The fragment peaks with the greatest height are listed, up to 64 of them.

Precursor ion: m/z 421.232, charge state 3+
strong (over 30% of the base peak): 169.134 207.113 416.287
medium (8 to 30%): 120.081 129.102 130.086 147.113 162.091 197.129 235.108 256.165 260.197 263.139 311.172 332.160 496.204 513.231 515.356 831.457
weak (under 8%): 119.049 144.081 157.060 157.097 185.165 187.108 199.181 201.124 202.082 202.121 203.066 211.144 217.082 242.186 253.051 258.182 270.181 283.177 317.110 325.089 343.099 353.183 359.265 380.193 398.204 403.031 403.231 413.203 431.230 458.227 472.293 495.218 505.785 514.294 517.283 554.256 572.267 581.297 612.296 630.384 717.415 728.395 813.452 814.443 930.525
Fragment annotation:
ion	m/z
y_1 +K	147.113
y_2 +L	260.197
y_3 +V	359.265
y_4 +G	416.287
y_5 +V	515.356
y_5 2+	258.182
y_6 +D	630.384
y_7 +S	717.415
y_8 +N	831.457
y_9 +V	930.525
y_10 2+ +P	514.294
b_2 +SF	235.108
b_3 +P	332.160
b_4 +V	431.230
y_1-H2O	129.102
y_1-NH3	130.086
y_2-H2O	242.186
y_8-H2O	813.452
y_10-NH3 2+	505.785
a_2	207.113
internal VG	157.097
internal PV-CO	169.134
internal PV	197.129
internal NS	202.082
internal SD	203.066
internal VGV	256.165
internal GVL	270.181
internal PVN	311.172
internal NSD	317.110
internal PVNS	398.204
internal PVNSD	513.231
internal PVNSDV	612.296
immonium F	120.081
What it could be:
1) SFPVNSDVGVLK (high, 99%)
Mods: none; Formula: C57H92N14O18; Calculated mass: 1260.6714 Da; Explained intensity: 79%; Bonds covered: 10 of 11; Protein match: Coatomer subunit delta (ARCN1, P48444); Residues: 352-363; Taxon: Homo sapiens

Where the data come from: The sample material stems from Homo sapiens. Conditions of this sample: material: colorectal tissue, microdissected cells (FFPE); clinical group: normal mucosa. Cleavage enzyme: trypsin. Peptides were fragmented with HCD.